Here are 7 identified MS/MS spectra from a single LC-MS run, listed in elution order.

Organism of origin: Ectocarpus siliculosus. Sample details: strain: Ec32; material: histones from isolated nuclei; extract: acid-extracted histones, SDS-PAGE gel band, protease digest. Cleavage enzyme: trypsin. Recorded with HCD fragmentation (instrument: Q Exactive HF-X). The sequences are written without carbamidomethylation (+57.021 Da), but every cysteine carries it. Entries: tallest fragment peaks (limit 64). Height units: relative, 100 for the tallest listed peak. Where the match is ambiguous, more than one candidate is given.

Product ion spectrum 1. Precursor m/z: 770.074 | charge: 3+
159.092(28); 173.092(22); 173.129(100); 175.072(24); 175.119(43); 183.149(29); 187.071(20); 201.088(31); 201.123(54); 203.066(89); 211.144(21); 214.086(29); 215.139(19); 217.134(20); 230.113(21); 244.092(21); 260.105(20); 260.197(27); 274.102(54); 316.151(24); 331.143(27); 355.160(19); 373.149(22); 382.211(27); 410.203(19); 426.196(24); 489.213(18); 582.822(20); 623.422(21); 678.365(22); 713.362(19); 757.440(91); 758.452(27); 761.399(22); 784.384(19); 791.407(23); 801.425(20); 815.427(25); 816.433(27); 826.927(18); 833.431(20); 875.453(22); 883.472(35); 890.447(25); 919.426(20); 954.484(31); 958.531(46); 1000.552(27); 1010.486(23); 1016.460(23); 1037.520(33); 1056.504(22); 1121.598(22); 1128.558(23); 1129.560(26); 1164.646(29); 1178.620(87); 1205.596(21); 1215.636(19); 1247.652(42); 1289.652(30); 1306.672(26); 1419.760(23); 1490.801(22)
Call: TVDAGVLAAMTNPM[Oxidation]LKAYLNAK
Estimated probability: 0.90
Modifications: oxidation on M14 | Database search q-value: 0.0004 | Organism: Ectocarpus siliculosus | Precursor neutral mass: 2307.200 Da | Residues the ladder does not order: T1-V2, A4-V6, A9-N12, P13-K16, A17-K22
Fragment annotation:
159.092(28) (n/a); 173.092(22) (n/a); 173.129(100) (a2); 175.072(24) (n/a); 175.119(43) (n/a); 183.149(29) (n/a); 187.071(20) (n/a); 201.088(31) (n/a); 201.123(54) (b2); 203.066(89) (n/a); 211.144(21) (n/a); 214.086(29) (n/a); 215.139(19) (n/a); 217.134(20) (n/a); 230.113(21) (n/a); 244.092(21) (int(DAG)); 260.105(20) (n/a); 260.197(27) (n/a); 274.102(54) (n/a); 316.151(24) (b3); 331.143(27) (n/a); 355.160(19) (n/a); 373.149(22) (n/a); 382.211(27) (n/a); 410.203(19) (n/a); 426.196(24) (b5-H2O); 489.213(18) (n/a); 582.822(20) (y10²⁺); 623.422(21) (n/a); 678.365(22) (n/a); 713.362(19) (n/a); 757.440(91) (n/a); 758.452(27) (n/a); 761.399(22) (n/a); 784.384(19) (n/a); 791.407(23) (y14²⁺); 801.425(20) (n/a); 815.427(25) (b16²⁺); 816.433(27) (n/a); 826.927(18) (y15²⁺); 833.431(20) (n/a); 875.453(22) (n/a); 883.472(35) (y16²⁺); 890.447(25) (n/a); 919.426(20) (n/a); 954.484(31) (n/a); 958.531(46) (n/a); 1000.552(27) (n/a); 1010.486(23) (n/a); 1016.460(23) (n/a); 1037.520(33) (b20-NH3²⁺); 1056.504(22) (n/a); 1121.598(22) (n/a); 1128.558(23) (n/a); 1129.560(26) (n/a); 1164.646(29) (y10); 1178.620(87) (n/a); 1205.596(21) (n/a); 1215.636(19) (n/a); 1247.652(42) (n/a); 1289.652(30) (n/a); 1306.672(26) (n/a); 1419.760(23) (n/a); 1490.801(22) (n/a)

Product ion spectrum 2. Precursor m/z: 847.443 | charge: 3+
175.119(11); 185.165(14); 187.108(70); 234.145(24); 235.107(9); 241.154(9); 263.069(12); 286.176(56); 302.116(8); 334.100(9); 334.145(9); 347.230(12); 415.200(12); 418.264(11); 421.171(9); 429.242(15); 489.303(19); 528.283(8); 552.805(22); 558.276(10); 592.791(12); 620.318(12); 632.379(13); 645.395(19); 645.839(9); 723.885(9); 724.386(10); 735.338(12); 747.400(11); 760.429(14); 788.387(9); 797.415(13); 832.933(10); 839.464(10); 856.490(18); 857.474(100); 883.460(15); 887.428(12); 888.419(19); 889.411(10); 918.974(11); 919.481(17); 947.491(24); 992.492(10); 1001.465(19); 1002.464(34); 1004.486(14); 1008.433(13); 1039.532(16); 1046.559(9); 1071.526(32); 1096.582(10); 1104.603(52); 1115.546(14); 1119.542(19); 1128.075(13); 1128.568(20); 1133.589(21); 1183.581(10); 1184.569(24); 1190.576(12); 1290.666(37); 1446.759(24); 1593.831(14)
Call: SVVLGTM[Oxidation]ATAFGVGEPFLDKELSR
Estimated probability: 0.99
Modifications: oxidation on M7 | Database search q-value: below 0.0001 | Organism: Ectocarpus siliculosus | Precursor neutral mass: 2539.307 Da | Residues the ladder does not order: S1-V2, G5-T6, G12-V13, G14-E15, P16-L18, K20-S23
Fragment annotation:
175.119(11) (y1); 185.165(14) (n/a); 187.108(70) (b2); 234.145(24) (n/a); 235.107(9) (n/a); 241.154(9) (n/a); 263.069(12) (n/a); 286.176(56) (b3); 302.116(8) (n/a); 334.100(9) (n/a); 334.145(9) (n/a); 347.230(12) (n/a); 415.200(12) (n/a); 418.264(11) (n/a); 421.171(9) (n/a); 429.242(15) (n/a); 489.303(19) (n/a); 528.283(8) (n/a); 552.805(22) (y9²⁺); 558.276(10) (n/a); 592.791(12) (n/a); 620.318(12) (n/a); 632.379(13) (y5); 645.395(19) (n/a); 645.839(9) (y11²⁺); 723.885(9) (y13²⁺); 724.386(10) (y13²⁺ iso1); 735.338(12) (n/a); 747.400(11) (y6); 760.429(14) (n/a); 788.387(9) (n/a); 797.415(13) (y14²⁺); 832.933(10) (y15²⁺); 839.464(10) (n/a); 856.490(18) (n/a); 857.474(100) (n/a); 883.460(15) (y16²⁺); 887.428(12) (n/a); 888.419(19) (n/a); 889.411(10) (n/a); 918.974(11) (y17²⁺); 919.481(17) (y17²⁺ iso1); 947.491(24) (b10); 992.492(10) (y18²⁺); 1001.465(19) (n/a); 1002.464(34) (n/a); 1004.486(14) (n/a); 1008.433(13) (n/a); 1039.532(16) (y20-CH4SO²⁺); 1046.559(9) (n/a); 1071.526(32) (y20²⁺); 1096.582(10) (n/a); 1104.603(52) (y9); 1115.546(14) (n/a); 1119.542(19) (y21-NH3²⁺); 1128.075(13) (y21²⁺); 1128.568(20) (y21²⁺ iso1); 1133.589(21) (n/a); 1183.581(10) (n/a); 1184.569(24) (n/a); 1190.576(12) (n/a); 1290.666(37) (y11); 1446.759(24) (y13); 1593.831(14) (y14)

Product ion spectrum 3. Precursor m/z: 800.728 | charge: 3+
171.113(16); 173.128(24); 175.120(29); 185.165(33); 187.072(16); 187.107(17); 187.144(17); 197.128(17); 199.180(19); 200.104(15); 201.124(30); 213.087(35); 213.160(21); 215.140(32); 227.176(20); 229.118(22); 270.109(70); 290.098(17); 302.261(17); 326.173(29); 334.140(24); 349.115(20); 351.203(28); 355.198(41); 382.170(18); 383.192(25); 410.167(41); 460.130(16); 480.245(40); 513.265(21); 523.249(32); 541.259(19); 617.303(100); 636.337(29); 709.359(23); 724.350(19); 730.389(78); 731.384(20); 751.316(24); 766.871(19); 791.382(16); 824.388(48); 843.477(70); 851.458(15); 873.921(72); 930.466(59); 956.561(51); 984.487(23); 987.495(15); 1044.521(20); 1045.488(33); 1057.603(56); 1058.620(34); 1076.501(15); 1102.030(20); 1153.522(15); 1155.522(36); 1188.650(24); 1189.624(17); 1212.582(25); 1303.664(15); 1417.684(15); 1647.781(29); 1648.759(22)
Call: GTGPDIIVDDGGDMTLLIHEGFK
Estimated probability: 0.99
Modifications: none | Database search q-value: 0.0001 | Organism: Ectocarpus siliculosus | Precursor neutral mass: 2399.162 Da | Residues the ladder does not order: G1-P4, D5-I6, G21-K23
Fragment annotation:
171.113(16) (n/a); 173.128(24) (n/a); 175.120(29) (n/a); 185.165(33) (int(IV-CO)); 187.072(16) (int(EG)); 187.107(17) (n/a); 187.144(17) (int(TL-CO)); 197.128(17) (int(TL-H2O)); 199.180(19) (int(II-CO)); 200.104(15) (n/a); 201.124(30) (int(DI-CO)); 213.087(35) (int(PD)); 213.160(21) (int(IV)); 215.140(32) (int(TL)); 227.176(20) (int(II)); 229.118(22) (int(DI)); 270.109(70) (int(GPD)); 290.098(17) (n/a); 302.261(17) (n/a); 326.173(29) (int(PDI)); 334.140(24) (int(EGF)); 349.115(20) (n/a); 351.203(28) (y3); 355.198(41) (n/a); 382.170(18) (n/a); 383.192(25) (int(GPDI)); 410.167(41) (b5-H2O); 460.130(16) (n/a); 480.245(40) (y4); 513.265(21) (a6); 523.249(32) (b6-H2O); 541.259(19) (b6); 617.303(100) (y5); 636.337(29) (b7-H2O); 709.359(23) (y13²⁺); 724.350(19) (n/a); 730.389(78) (y6); 731.384(20) (n/a); 751.316(24) (n/a); 766.871(19) (y14²⁺); 791.382(16) (n/a); 824.388(48) (y15²⁺); 843.477(70) (y7); 851.458(15) (n/a); 873.921(72) (y16²⁺); 930.466(59) (y17²⁺); 956.561(51) (y8); 984.487(23) (n/a); 987.495(15) (n/a); 1044.521(20) (y19²⁺); 1045.488(33) (n/a); 1057.603(56) (y9); 1058.620(34) (n/a); 1076.501(15) (n/a); 1102.030(20) (n/a); 1153.522(15) (n/a); 1155.522(36) (n/a); 1188.650(24) (y10); 1189.624(17) (n/a); 1212.582(25) (n/a); 1303.664(15) (y11); 1417.684(15) (n/a); 1647.781(29) (y15); 1648.759(22) (n/a)

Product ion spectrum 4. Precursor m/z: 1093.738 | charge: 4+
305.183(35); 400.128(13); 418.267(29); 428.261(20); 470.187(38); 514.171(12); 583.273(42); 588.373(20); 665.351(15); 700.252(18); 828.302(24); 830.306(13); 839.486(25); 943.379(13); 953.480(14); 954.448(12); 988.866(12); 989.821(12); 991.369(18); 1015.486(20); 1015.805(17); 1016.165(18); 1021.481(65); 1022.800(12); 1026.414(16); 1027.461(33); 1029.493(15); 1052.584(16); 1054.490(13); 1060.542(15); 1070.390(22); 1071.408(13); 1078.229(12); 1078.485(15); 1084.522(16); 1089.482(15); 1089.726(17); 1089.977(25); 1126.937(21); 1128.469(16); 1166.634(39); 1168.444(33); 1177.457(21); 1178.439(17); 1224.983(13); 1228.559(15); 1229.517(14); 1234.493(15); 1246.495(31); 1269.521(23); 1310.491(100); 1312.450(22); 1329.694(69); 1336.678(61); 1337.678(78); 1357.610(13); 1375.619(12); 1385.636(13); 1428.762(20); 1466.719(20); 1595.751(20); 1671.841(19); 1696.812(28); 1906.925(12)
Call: M[Oxidation]HDNWQYGFDPHDDSDYLTIAYNEVYNNVNHGIIASK
Estimated probability: 0.99
Modifications: oxidation on M1 | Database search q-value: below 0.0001 | Organism: Ectocarpus siliculosus | Precursor neutral mass: 4370.923 Da | Residues the ladder does not order: M1-D3, G8-D10, P11-D16, N23-E24, N28-H31, G32-I33, A35-K37
Fragment annotation:
305.183(35) (y3); 400.128(13) (b3); 418.267(29) (y4); 428.261(20) (n/a); 470.187(38) (n/a); 514.171(12) (b4); 583.273(42) (n/a); 588.373(20) (y6); 665.351(15) (y12²⁺); 700.252(18) (b5); 828.302(24) (b6); 830.306(13) (n/a); 839.486(25) (n/a); 943.379(13) (n/a); 953.480(14) (y17²⁺); 954.448(12) (n/a); 988.866(12) (b16²⁺); 989.821(12) (n/a); 991.369(18) (b7); 1015.486(20) (n/a); 1015.805(17) (n/a); 1016.165(18) (n/a); 1021.481(65) (y27³⁺); 1022.800(12) (n/a); 1026.414(16) (n/a); 1027.461(33) (n/a); 1029.493(15) (n/a); 1052.584(16) (y10); 1054.490(13) (n/a); 1060.542(15) (y19²⁺); 1070.390(22) (b17²⁺); 1071.408(13) (n/a); 1078.229(12) (n/a); 1078.485(15) (n/a); 1084.522(16) (n/a); 1089.482(15) (precursor-NH3⁴⁺); 1089.726(17) (precursor-NH3⁴⁺ iso1); 1089.977(25) (precursor-NH3⁴⁺ iso2); 1126.937(21) (b18²⁺); 1128.469(16) (n/a); 1166.634(39) (y11); 1168.444(33) (b19-H2O²⁺); 1177.457(21) (b19²⁺); 1178.439(17) (b9-NH3); 1224.983(13) (b20-H2O²⁺); 1228.559(15) (n/a); 1229.517(14) (n/a); 1234.493(15) (n/a); 1246.495(31) (b10-CH4SO); 1269.521(23) (b21²⁺); 1310.491(100) (b10); 1312.450(22) (n/a); 1329.694(69) (y12); 1336.678(61) (n/a); 1337.678(78) (n/a); 1357.610(13) (n/a); 1375.619(12) (n/a); 1385.636(13) (n/a); 1428.762(20) (y13); 1466.719(20) (n/a); 1595.751(20) (n/a); 1671.841(19) (y15); 1696.812(28) (n/a); 1906.925(12) (n/a)

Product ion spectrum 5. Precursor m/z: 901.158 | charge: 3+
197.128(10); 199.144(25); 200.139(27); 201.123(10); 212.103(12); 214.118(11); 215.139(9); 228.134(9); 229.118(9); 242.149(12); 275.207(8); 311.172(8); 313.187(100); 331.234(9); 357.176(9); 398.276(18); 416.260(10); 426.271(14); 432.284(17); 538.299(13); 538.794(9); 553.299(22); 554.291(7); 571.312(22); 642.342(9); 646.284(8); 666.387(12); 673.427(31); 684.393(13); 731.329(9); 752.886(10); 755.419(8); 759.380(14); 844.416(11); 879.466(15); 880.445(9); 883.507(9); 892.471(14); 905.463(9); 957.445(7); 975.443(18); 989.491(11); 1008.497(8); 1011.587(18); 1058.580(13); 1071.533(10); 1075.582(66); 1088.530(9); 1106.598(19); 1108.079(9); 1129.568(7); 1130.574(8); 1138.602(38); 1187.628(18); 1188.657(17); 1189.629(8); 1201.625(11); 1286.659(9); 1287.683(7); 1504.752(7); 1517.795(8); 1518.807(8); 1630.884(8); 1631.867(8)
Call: VVNIPNSM[Oxidation]TVLTDLLPVSLAM[Oxidation]ADKK
Estimated probability: 0.90
Modifications: oxidation on M8 and oxidation on M21 | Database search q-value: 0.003 | Organism: Ectocarpus siliculosus | Precursor neutral mass: 2700.452 Da | Residues the ladder does not order: P5-V10, T12-L14, P16-V17, S18-D23
Fragment annotation:
197.128(10) (n/a); 199.144(25) (b2); 200.139(27) (n/a); 201.123(10) (n/a); 212.103(12) (n/a); 214.118(11) (n/a); 215.139(9) (n/a); 228.134(9) (n/a); 229.118(9) (n/a); 242.149(12) (n/a); 275.207(8) (y2); 311.172(8) (n/a); 313.187(100) (b3); 331.234(9) (n/a); 357.176(9) (n/a); 398.276(18) (a4); 416.260(10) (n/a); 426.271(14) (b4); 432.284(17) (n/a); 538.299(13) (y10²⁺); 538.794(9) (n/a); 553.299(22) (n/a); 554.291(7) (n/a); 571.312(22) (n/a); 642.342(9) (n/a); 646.284(8) (int(PNSM[Oxidation]TV)); 666.387(12) (n/a); 673.427(31) (n/a); 684.393(13) (n/a); 731.329(9) (n/a); 752.886(10) (n/a); 755.419(8) (n/a); 759.380(14) (n/a); 844.416(11) (n/a); 879.466(15) (y8); 880.445(9) (n/a); 883.507(9) (n/a); 892.471(14) (n/a); 905.463(9) (n/a); 957.445(7) (n/a); 975.443(18) (n/a); 989.491(11) (n/a); 1008.497(8) (n/a); 1011.587(18) (y10-CH4SO); 1058.580(13) (n/a); 1071.533(10) (b10); 1075.582(66) (y10); 1088.530(9) (n/a); 1106.598(19) (y21-CH4SO²⁺); 1108.079(9) (n/a); 1129.568(7) (n/a); 1130.574(8) (n/a); 1138.602(38) (y21²⁺); 1187.628(18) (n/a); 1188.657(17) (y11); 1189.629(8) (n/a); 1201.625(11) (n/a); 1286.659(9) (n/a); 1287.683(7) (n/a); 1504.752(7) (n/a); 1517.795(8) (y14); 1518.807(8) (y14 iso1); 1630.884(8) (y15); 1631.867(8) (n/a)

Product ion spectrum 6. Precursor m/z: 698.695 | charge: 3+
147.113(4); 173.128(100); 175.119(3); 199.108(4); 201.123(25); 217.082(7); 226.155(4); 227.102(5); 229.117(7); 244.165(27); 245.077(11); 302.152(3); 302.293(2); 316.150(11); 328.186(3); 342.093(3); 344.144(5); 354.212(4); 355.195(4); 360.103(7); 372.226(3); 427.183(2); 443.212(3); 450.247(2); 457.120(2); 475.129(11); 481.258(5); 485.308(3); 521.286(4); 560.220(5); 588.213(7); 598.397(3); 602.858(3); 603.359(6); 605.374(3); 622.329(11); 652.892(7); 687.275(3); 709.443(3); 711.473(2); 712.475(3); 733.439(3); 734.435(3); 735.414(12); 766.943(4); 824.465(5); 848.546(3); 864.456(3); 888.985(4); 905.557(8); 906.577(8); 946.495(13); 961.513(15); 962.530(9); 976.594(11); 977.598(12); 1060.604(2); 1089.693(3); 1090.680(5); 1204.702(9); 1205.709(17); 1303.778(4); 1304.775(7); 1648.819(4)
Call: LGMIQFTDLNPELTAFQR
Estimated probability: 0.90
Modifications: none | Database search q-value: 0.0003 | Organism: Ectocarpus siliculosus | Precursor neutral mass: 2093.063 Da | Residues the ladder does not order: L1-M3, I4-N10, F16-Q17
Fragment annotation:
147.113(4) (n/a); 173.128(100) (n/a); 175.119(3) (y1); 199.108(4) (n/a); 201.123(25) (n/a); 217.082(7) (n/a); 226.155(4) (n/a); 227.102(5) (n/a); 229.117(7) (n/a); 244.165(27) (n/a); 245.077(11) (n/a); 302.152(3) (b3); 302.293(2) (n/a); 316.150(11) (n/a); 328.186(3) (n/a); 342.093(3) (n/a); 344.144(5) (n/a); 354.212(4) (n/a); 355.195(4) (n/a); 360.103(7) (n/a); 372.226(3) (n/a); 427.183(2) (n/a); 443.212(3) (n/a); 450.247(2) (y3); 457.120(2) (n/a); 475.129(11) (n/a); 481.258(5) (y8²⁺); 485.308(3) (n/a); 521.286(4) (y4); 560.220(5) (n/a); 588.213(7) (n/a); 598.397(3) (n/a); 602.858(3) (n/a); 603.359(6) (n/a); 605.374(3) (n/a); 622.329(11) (y5); 652.892(7) (n/a); 687.275(3) (n/a); 709.443(3) (n/a); 711.473(2) (n/a); 712.475(3) (n/a); 733.439(3) (n/a); 734.435(3) (n/a); 735.414(12) (y6); 766.943(4) (n/a); 824.465(5) (n/a); 848.546(3) (n/a); 864.456(3) (y7); 888.985(4) (n/a); 905.557(8) (n/a); 906.577(8) (n/a); 946.495(13) (n/a); 961.513(15) (y8); 962.530(9) (n/a); 976.594(11) (n/a); 977.598(12) (n/a); 1060.604(2) (n/a); 1089.693(3) (n/a); 1090.680(5) (n/a); 1204.702(9) (n/a); 1205.709(17) (n/a); 1303.778(4) (n/a); 1304.775(7) (n/a); 1648.819(4) (n/a)
Probable co-eluting peptide: SLDENDLVDIAGHILLQPK/3 at m/z 697.38, with 147.113 [y1] | 201.123 [b2] | 244.165 [y2] | 316.150 [b3] | 372.226 [y3] | 485.308 [y4] | 711.473 [y6] | 905.557 [y8] | 976.594 [y9] | 1204.702 [y11] | 1303.778 [y12]

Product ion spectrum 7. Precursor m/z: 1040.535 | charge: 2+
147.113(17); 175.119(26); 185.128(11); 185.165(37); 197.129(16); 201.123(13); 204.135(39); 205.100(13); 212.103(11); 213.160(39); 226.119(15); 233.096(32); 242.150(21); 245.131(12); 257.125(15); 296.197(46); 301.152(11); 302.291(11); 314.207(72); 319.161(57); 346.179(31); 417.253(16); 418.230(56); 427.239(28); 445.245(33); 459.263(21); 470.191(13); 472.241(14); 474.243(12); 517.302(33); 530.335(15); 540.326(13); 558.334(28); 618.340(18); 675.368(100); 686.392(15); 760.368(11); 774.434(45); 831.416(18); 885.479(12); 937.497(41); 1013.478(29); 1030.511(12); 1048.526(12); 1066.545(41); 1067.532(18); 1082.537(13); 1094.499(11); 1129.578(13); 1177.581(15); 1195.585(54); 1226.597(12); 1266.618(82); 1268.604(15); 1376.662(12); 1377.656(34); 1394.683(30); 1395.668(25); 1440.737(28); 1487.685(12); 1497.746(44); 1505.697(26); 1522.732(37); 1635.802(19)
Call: LVTMLQQAEEYVGTVVDGK
Estimated probability: 0.99
Modifications: none | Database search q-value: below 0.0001 | Organism: Ectocarpus siliculosus | Precursor neutral mass: 2079.055 Da | Residues the ladder does not order: L1-V2
Fragment annotation:
147.113(17) (y1); 175.119(26) (n/a); 185.128(11) (n/a); 185.165(37) (a2); 197.129(16) (n/a); 201.123(13) (int(VT)); 204.135(39) (y2); 205.100(13) (int(TM-CO)); 212.103(11) (n/a); 213.160(39) (b2); 226.119(15) (n/a); 233.096(32) (int(TM)); 242.150(21) (int(LQ)); 245.131(12) (int(ML)); 257.125(15) (int(QQ)); 296.197(46) (b3-H2O); 301.152(11) (y3-H2O); 302.291(11) (n/a); 314.207(72) (b3); 319.161(57) (y3); 346.179(31) (int(TML)); 417.253(16) (a4); 418.230(56) (y4); 427.239(28) (b4-H2O); 445.245(33) (b4); 459.263(21) (n/a); 470.191(13) (n/a); 472.241(14) (n/a); 474.243(12) (n/a); 517.302(33) (y5); 530.335(15) (a5); 540.326(13) (b5-H2O); 558.334(28) (b5); 618.340(18) (y6); 675.368(100) (y7); 686.392(15) (b6); 760.368(11) (n/a); 774.434(45) (y8); 831.416(18) (n/a); 885.479(12) (b8); 937.497(41) (y9); 1013.478(29) (n/a); 1030.511(12) (n/a); 1048.526(12) (y10-H2O); 1066.545(41) (y10); 1067.532(18) (n/a); 1082.537(13) (n/a); 1094.499(11) (n/a); 1129.578(13) (n/a); 1177.581(15) (y11-H2O); 1195.585(54) (y11); 1226.597(12) (n/a); 1266.618(82) (y12); 1268.604(15) (n/a); 1376.662(12) (y13-H2O); 1377.656(34) (y13-NH3); 1394.683(30) (y13); 1395.668(25) (n/a); 1440.737(28) (n/a); 1487.685(12) (n/a); 1497.746(44) (n/a); 1505.697(26) (y14-NH3); 1522.732(37) (y14); 1635.802(19) (y15)